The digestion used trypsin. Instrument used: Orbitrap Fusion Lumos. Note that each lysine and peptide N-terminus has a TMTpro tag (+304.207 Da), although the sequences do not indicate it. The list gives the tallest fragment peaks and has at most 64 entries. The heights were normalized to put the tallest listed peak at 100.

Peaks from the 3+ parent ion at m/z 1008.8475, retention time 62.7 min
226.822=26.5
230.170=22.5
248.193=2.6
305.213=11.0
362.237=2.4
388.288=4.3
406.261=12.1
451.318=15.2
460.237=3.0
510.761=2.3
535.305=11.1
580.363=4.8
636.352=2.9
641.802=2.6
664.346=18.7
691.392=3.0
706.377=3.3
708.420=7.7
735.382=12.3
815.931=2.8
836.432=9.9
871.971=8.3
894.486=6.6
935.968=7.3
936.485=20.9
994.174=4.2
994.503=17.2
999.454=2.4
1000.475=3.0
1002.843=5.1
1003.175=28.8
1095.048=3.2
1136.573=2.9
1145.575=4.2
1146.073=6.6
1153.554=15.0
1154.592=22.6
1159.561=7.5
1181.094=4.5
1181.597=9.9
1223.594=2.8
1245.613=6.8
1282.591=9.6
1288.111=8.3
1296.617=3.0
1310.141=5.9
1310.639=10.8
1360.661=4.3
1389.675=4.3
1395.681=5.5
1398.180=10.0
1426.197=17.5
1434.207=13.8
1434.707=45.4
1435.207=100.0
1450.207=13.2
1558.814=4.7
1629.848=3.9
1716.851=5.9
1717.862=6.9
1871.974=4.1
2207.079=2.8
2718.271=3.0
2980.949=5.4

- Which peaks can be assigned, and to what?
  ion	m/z
y1 +K	451.318
y2 +E	580.363
y3 +Q	708.420
y5 +GE	894.486
y7 +PY	1154.592
y9^2 +TR	706.377
y10 +F	1558.814
y11 +A	1629.848
y12^2 +L	871.971
y13 +E	1871.974
y13^2	936.485
y16^2 +TTD	1095.048
y17^2 +T	1145.575
y18^2 +A	1181.094
y19^2 +Q[Deamidated]	1245.613
y20^2 +E	1310.141
b1 +T	406.261
b2 +E	535.305
b3 +Q[Deamidated]	664.346
b4 +A	735.382
b5 +T	836.432
b8 +TTD	1153.554
b9 +E	1282.591
b10 +L	1395.681
b14^2	935.968
y3-17	691.392
a3	636.352
precursor-18^3	1002.843
precursor-17^3	1003.175
tag ion	305.213
y17^2 M+1	1146.073
y18^2 M+1	1181.597
y20^2 M+1	1310.639

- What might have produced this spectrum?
  TEQ[Deamidated]ATTTDELAFTRPYGEQEK [99%]

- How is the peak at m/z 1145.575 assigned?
  The signal at m/z 1145.575 corresponds to y17^2, namely the last 17 residues (TTTDELAFTRPYGEQEK), charge 2+.

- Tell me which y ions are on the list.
  y1, y2, y3, y5, y7, y9, y10, y11, y12, y13, y16, y17, y18, y19 and y20.